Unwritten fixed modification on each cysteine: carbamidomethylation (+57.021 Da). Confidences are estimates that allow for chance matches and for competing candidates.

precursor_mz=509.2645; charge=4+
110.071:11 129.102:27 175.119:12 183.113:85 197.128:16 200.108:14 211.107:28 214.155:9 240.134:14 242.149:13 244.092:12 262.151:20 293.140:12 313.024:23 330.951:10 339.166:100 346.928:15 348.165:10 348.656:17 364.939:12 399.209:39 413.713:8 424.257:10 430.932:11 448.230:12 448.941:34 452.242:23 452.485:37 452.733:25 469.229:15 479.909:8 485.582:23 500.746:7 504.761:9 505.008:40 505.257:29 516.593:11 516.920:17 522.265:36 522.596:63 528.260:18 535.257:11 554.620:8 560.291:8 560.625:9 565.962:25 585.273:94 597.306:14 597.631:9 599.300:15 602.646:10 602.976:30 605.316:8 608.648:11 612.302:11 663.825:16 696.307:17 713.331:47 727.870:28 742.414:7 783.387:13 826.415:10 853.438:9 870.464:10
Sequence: [Gln->pyro-Glu]-QVQIQKEKDQLQGEHSR
Estimated confidence: almost certain, 99%
Theoretical neutral mass: 2033.0290 Da | Precursor mass error: -0.1 ppm | Matched intensity: 59% | Bond coverage: 12 of 16 | Organism: Homo sapiens | Residues whose order the peaks leave open: Q1-V2, I4-Q5, D9-Q10, G13-E14
Peak assignments:
ion	m/z
y1	175.119
y2	262.151
y3	399.209
y3^2	200.108
y5	585.273
y5^2	293.140
y6	713.331
y7	826.415
y7^2	413.713
y9^2	535.257
y10^2	599.300
y11^2	663.825
y12^2	727.870
y12^3	485.582
y14^3	565.962
y15^3	608.648
b2	211.107
b3	339.166
y6-NH3	696.307
y6-H2O^2	348.165
y6-NH3^2	348.656
y8-NH3^2	469.229
y13-NH3^2	783.387
a2	183.113
p-H2O^4	504.761
p-NH3^4	505.008
internal-QI-CO	214.155
internal-QI	242.149
internal-DQ	244.092
Imm-H	110.071
p-NH3^4 iso1	505.257

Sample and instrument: Sample species: Homo sapiens. Protease: trypsin. Method used for fragmentation: HCD.